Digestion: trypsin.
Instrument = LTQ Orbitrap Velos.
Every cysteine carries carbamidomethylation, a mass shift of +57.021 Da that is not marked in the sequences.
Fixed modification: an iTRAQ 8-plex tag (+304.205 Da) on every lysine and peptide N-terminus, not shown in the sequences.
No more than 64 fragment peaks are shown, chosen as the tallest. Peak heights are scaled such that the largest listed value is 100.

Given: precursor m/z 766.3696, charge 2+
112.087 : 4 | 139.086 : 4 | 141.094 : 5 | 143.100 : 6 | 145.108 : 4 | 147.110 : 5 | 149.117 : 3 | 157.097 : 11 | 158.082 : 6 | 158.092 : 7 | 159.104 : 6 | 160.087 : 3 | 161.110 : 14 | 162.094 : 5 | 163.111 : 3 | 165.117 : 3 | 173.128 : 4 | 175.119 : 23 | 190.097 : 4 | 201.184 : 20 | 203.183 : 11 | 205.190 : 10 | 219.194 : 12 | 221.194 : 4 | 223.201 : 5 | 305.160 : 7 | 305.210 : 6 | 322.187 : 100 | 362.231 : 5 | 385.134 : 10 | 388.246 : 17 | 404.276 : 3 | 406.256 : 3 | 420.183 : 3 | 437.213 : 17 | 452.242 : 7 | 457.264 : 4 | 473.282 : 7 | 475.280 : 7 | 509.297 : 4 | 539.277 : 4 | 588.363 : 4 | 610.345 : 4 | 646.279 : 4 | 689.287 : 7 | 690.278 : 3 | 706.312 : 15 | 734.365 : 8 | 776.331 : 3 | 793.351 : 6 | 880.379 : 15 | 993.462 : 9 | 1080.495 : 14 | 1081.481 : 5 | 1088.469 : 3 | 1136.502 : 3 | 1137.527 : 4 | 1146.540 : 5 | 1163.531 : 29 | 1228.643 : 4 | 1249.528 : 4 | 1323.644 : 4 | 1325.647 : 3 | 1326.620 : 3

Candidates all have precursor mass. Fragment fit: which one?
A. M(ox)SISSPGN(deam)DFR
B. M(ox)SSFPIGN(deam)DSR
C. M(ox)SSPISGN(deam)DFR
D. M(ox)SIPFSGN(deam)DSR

Candidate A. b and y ion matches: 10 for A, 5 for B, 7 for C and 6 for D.

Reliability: confident
Peak labels: 322.187 y2, 175.119 y1, 437.213 y3, 706.312 y6, 880.379 y8, 1080.495 y10, 385.134 int(PGN(deam)D), 993.462 y9, 689.287 y6-NH3, 305.160 y2-NH3, 158.092 y1-NH3, 475.280 b2-CH4SO, 452.242 b1, 793.351 y7, 305.210 intact tag, 112.087 Imm-R-NH3, 539.277 b2, 588.363 b3-CH4SO, 420.183 y3-NH3